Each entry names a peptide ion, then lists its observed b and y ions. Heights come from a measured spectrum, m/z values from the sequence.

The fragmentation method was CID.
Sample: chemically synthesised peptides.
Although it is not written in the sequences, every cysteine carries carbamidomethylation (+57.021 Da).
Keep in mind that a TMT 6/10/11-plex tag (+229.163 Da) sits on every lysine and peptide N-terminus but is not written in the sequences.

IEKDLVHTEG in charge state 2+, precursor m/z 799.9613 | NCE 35
306.130:3(y3) 343.254:5(b1)
443.188:20(y4) 472.297:31(b2)
529.337:16(b5^2) 542.257:5(y5)
578.871:39(b6^2) 628.838:3(y9^2)
647.400:100(b7^2) 655.341:17(y6)
697.924:29(b8^2) 762.445:88(b9^2)
770.368:10(y7) 829.555:5(b3)
944.582:46(b4) 1057.666:17(b5)
1127.626:7(y8) 1156.734:54(b6)
1256.668:4(y9) 1293.793:2(b7)

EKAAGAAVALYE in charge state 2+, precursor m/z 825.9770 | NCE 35
311.124:3(y2) 359.213:1(b1)
493.805:6(b6^2) 529.324:19(b7^2)
578.858:33(b8^2) 614.377:100(b9^2)
665.350:2(y6) 670.919:67(b10^2)
736.388:3(y7) 752.450:26(b11^2)
787.508:5(b3) 793.409:34(y8)
858.545:2(b4) 864.446:1(y9)
935.483:2(y10) 986.604:3(b6)
1057.641:4(b7) 1156.709:6(b8)
1227.746:5(b9) 1340.830:2(b10)

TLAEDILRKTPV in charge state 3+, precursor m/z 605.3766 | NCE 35
215.139:3(y2) 316.187:1(y3)
331.218:4(b1) 415.276:1(y5^2)
444.302:4(b2) 471.819:2(y6^2)
515.339:6(b3) 528.361:100(y7^2)
571.343:6(b8^2) 585.874:18(y8^2)
644.382:11(b4) 650.395:2(y9^2)
673.445:5(y4) 685.914:6(y10^2)
742.456:12(y11^2) 759.409:64(b5)
800.495:1(b10^2) 829.546:52(y5)
849.022:1(b11^2) 872.493:5(b6)
985.577:1(b7)